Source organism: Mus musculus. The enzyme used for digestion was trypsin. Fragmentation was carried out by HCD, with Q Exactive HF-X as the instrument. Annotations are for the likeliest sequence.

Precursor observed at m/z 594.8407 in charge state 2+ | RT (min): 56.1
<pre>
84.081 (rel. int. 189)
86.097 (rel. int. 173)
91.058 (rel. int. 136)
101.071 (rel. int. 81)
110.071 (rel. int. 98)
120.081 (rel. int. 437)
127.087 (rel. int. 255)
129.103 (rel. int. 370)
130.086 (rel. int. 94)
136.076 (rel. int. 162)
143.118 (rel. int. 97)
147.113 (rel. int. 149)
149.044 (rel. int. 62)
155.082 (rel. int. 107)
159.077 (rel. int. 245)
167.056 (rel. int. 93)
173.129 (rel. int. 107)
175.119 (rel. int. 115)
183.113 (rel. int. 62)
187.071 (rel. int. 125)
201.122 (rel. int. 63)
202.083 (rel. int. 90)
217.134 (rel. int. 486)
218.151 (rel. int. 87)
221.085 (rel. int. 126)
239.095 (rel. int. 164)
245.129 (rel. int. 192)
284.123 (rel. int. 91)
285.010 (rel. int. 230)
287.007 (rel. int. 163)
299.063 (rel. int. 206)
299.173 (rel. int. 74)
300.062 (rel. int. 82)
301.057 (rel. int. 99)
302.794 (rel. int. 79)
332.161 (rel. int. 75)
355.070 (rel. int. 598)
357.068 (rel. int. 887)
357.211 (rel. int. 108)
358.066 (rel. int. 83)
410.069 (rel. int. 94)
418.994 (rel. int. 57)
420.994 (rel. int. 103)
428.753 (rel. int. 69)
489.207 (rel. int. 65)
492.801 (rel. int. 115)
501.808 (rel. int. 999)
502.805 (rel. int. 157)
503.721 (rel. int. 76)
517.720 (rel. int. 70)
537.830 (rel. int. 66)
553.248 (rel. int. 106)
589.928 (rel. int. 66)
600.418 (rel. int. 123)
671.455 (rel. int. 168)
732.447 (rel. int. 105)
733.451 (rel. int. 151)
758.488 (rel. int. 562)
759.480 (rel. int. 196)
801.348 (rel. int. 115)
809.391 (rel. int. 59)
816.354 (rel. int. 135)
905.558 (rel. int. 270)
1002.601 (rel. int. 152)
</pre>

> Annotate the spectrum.
147.11 (y1) | 218.15 (y2) | 600.42 (y5) | 671.46 (y6) | 758.49 (y7) | 905.56 (y8) | 1002.60 (y9) | 501.81 (y9^2) | 187.07 (b2) | 284.12 (b3) | 129.10 (y1-H2O) | 130.09 (y1-NH3) | 201.12 (y2-NH3) | 492.80 (y9-H2O^2) | 159.08 (a2) | 332.16 (internal PFS) | 84.08 (K-NH3 immonium) | 86.10 (L/I immonium) | 120.08 (F immonium)

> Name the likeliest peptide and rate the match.
DAPFSALRIAK
P(correct): 99%
Alternatives: n/a